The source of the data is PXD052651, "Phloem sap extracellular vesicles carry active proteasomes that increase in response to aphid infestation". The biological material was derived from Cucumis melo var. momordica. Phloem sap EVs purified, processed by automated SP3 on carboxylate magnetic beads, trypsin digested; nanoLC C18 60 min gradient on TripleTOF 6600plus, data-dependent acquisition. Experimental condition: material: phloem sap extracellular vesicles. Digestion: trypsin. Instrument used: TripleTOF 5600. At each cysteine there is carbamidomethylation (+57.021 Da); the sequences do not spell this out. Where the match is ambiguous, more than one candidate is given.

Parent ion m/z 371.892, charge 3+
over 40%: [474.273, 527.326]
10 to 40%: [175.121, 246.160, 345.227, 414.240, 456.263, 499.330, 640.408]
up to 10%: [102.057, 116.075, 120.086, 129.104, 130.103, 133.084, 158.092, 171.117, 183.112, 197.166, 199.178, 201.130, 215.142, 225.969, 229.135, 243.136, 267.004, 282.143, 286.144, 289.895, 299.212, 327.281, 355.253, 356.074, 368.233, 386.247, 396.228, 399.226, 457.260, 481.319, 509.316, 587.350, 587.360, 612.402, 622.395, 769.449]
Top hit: KLGDLLEVAR (0.99)
Modified residues: none
Elemental formula: C49H88N14O15
Cleavages seen: 7 of 9
Precursor neutral mass: 1112.654 Da
Residues the ladder does not order: K1-G3
What each peak is: {"imm E": 102.057, "y1-NH3": 158.092, "LG internal": 171.117, "y1": 175.121, "LE-CO internal": 215.142, "y2-NH3": 229.135, "LE internal": 243.136, "y2": 246.160, "LGD internal": 286.144, "b3": 299.212, "y3": 345.227, "a4": 386.247, "b4-H2O": 396.228, "y7-H2O++": 399.226, "b4": 414.240, "y4-H2O": 456.263, "y4": 474.273, "a5": 499.330, "b5-H2O": 509.316, "b5": 527.326, "y5": 587.350, "b6-H2O": 622.395, "b6": 640.408, "b7": 769.449}